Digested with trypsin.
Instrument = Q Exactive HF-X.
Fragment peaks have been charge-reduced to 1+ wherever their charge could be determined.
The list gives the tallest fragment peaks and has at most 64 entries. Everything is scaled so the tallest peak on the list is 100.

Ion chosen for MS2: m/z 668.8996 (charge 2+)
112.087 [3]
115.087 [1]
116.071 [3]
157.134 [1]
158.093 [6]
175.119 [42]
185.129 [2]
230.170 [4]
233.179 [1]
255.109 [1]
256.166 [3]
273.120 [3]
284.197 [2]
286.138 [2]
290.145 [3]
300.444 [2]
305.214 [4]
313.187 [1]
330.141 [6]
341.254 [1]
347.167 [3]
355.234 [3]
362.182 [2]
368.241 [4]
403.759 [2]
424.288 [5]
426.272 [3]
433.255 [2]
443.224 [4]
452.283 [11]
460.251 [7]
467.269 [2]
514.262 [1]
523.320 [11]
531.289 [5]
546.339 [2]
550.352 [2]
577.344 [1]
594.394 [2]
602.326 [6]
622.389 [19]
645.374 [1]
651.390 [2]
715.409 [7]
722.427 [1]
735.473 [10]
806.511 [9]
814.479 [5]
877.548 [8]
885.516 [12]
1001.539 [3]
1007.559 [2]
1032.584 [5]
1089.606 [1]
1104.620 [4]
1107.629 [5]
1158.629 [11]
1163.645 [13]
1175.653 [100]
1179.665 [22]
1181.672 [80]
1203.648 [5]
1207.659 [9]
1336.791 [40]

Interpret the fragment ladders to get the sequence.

Converting the precursor at m/z 668.8996 (2+) to neutral mass gives 1335.785 Da.

y series | from C-terminus | start H2O + H+ (19.018):
y1 175.119: +156.101 = R
y2 290.145: +115.026 = D
y3 347.167: +57.022 = G
y4 460.251: +113.084 = L/I
y5 531.289: +71.038 = A
y6 602.326: +71.037 = A
y7 715.409: +113.083 = L/I
y8 814.479: +99.070 = V
y9 885.516: +71.037 = A
Taking the last y ion from MH+ leaves 451.28 = F with the terminal +304.21

Reading from the N-terminal end, the b series starts at a proton (1.007):
b1 452.283: +451.276 = F with the terminal +304.21
b2 523.320: +71.037 = A
b3 622.389: +99.069 = V
b4 735.473: +113.084 = L/I
b5 806.511: +71.038 = A
b6 877.548: +71.037 = A

Assigned peptide [+304.2071]-FAVIAAIGDR, theoretical mass 1335.784 Da. The steps do not tell L from I, so the letters chosen there are not shown by the ladders.

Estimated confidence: 0.99
Fragment assignments:
175.119: y1+
1336.791: precursor+
622.389: b3+
885.516: y9+
452.283: b1+
523.320: b2+
735.473: b4+
806.511: b5+
877.548: b6+
715.409: y7+
460.251: y4+
330.141: y3-NH3+
158.093: y1-NH3+
602.326: y6+
424.288: a1+
814.479: y8+
531.289: y5+
305.214: tag ion
443.224: y4-NH3+
112.087: immonium R-NH3
347.167: y3+
355.234: int. AVIA
256.166: int. IAA
273.120: y2-NH3+
290.145: y2+
284.197: int. AVI
594.394: a3+
286.138: int. IGD
514.262: y5-NH3+
313.187: int. AAIG